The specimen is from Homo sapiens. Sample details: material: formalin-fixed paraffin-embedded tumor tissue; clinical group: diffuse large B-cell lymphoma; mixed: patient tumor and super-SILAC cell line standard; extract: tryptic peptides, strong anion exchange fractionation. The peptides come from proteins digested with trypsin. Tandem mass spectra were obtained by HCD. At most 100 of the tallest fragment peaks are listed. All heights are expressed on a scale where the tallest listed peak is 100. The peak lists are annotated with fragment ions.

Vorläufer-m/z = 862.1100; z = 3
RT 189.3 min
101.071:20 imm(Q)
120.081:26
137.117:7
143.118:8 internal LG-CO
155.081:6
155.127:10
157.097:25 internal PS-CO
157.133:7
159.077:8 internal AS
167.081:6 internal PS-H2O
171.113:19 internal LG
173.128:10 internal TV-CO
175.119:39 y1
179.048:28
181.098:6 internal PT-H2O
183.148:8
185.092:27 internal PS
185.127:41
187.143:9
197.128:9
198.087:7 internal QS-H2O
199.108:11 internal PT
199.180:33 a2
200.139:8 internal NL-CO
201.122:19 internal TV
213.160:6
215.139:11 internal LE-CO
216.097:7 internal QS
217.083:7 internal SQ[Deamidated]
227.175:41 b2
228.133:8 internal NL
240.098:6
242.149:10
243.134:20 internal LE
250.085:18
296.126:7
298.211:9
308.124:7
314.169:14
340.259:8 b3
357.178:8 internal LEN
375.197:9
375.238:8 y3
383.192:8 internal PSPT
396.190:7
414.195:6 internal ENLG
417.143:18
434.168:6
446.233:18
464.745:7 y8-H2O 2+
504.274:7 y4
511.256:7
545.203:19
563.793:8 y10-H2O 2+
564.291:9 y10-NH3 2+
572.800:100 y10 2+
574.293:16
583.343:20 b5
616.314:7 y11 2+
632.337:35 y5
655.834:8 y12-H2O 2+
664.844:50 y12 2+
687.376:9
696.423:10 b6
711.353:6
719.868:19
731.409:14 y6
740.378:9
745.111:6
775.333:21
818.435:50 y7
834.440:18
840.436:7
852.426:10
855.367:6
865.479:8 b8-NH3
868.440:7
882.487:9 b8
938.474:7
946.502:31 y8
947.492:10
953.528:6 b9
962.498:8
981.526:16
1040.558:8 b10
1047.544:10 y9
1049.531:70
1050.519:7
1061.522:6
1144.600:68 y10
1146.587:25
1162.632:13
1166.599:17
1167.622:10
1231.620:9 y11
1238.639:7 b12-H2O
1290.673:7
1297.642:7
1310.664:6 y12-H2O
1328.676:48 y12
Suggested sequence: ILLENLGEASSQ[Deamidated]PSPTQSVQETVR, 0.50; else ILLENLGEASSQPSPTQSVQETVR as its M+1 isotope, 0.50
Either deamidation, or the instrument picked a heavier isotope.
Protein: Intermembrane lipid transfer protein VPS13C (VPS13C, Q709C8)
Position in protein: 1881-1904